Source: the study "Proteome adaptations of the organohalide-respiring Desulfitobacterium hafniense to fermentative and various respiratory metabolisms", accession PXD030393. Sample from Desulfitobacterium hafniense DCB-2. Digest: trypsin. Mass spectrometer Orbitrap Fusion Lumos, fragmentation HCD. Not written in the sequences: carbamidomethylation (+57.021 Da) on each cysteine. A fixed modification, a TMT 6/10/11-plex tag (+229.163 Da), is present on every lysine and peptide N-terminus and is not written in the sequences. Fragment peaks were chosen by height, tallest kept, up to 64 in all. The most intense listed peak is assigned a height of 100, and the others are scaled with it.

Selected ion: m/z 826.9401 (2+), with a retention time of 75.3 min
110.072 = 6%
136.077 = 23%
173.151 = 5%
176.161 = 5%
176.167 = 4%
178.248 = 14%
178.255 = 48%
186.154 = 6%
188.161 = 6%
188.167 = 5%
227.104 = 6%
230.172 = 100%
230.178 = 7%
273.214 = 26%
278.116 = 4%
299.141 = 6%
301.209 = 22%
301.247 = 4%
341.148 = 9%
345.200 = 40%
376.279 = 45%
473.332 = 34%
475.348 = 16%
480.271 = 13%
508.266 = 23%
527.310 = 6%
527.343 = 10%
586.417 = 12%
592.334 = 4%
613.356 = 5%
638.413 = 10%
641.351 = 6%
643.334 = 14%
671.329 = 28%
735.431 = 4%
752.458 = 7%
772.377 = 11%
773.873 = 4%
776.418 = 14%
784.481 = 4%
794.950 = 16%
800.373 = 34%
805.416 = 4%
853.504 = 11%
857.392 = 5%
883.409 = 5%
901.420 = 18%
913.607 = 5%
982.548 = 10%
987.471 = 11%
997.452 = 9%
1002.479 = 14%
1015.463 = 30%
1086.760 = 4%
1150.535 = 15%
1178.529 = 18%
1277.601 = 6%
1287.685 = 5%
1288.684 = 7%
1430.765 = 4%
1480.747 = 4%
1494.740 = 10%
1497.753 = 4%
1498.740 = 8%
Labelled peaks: 376.279 [y1], 475.348 [y2], 638.413 [y3], 752.458 [y4], 853.504 [y5], 982.548 [y6], 345.200 [b1], 508.266 [b2], 671.329 [b3], 800.373 [b4], 901.420 [b5], 1015.463 [b6], 1178.529 [b7], 1277.601 [b8], 735.431 [y4-NH3], 883.409 [b5-H2O], 997.452 [b6-H2O], 480.271 [a2], 643.334 [a3], 772.377 [a4], 987.471 [a6], 1150.535 [a7], 278.116 [internal NY], 136.077 [immonium Y], 230.172 [intact tag]
Shortlist: {"DYYETNYVK": 0.99}
Mods: only the fixed ones; Elemental formula: C71[13C]8H115N13[15N]2O23; Theoretical neutral mass: 1651.8499 Da; Precursor error: +9.5 ppm; Bonds covered: 8 of 8; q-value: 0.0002; Residues the ladder does not order: none